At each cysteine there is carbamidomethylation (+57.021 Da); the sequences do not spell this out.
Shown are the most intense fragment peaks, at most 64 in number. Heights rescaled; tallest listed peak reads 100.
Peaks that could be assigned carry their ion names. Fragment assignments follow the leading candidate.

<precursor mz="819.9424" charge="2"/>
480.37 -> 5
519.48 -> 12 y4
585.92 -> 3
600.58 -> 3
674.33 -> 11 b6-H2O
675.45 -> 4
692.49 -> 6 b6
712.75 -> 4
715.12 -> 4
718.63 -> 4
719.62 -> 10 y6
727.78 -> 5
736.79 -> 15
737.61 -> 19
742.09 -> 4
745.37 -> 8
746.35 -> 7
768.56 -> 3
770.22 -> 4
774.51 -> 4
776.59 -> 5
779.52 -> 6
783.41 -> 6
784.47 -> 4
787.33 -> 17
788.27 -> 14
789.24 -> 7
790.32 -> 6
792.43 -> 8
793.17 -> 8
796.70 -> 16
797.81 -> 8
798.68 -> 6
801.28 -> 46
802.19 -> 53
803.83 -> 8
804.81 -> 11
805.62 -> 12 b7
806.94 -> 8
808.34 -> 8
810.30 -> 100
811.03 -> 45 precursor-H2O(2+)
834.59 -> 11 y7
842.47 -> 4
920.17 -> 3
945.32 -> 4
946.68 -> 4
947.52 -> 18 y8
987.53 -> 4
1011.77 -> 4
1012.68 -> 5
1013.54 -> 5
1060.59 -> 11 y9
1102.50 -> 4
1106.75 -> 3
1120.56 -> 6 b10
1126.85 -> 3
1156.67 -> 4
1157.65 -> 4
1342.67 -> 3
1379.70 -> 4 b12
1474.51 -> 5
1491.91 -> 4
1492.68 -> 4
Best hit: TFTTQILDSLCVLK
Probability: 99%
Other contenders: none in contention
Monoisotopic mass: 1637.8698 Da
Precursor mass error: +0.2 ppm
Intensity explained: 22%
Protein match: Dual specificity protein kinase YAK1 (YAK1, P14680)
Location: 475-488
Species: Saccharomyces cerevisiae
Order not fixed by the main ion series: T1-Q5, S9-L10, C11-V12, L13-K14

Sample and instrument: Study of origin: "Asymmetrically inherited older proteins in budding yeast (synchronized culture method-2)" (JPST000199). The biological material was derived from Saccharomyces cerevisiae. Sample details: run type: fraction series; material: mother cells; time: one synchronized cell cycle from virgin G1 cells; fraction: 9. Cleavage enzyme: trypsin. The peptides were measured on LTQ Orbitrap. Fragments were measured at unit resolution, so match them within 0.5 m/z.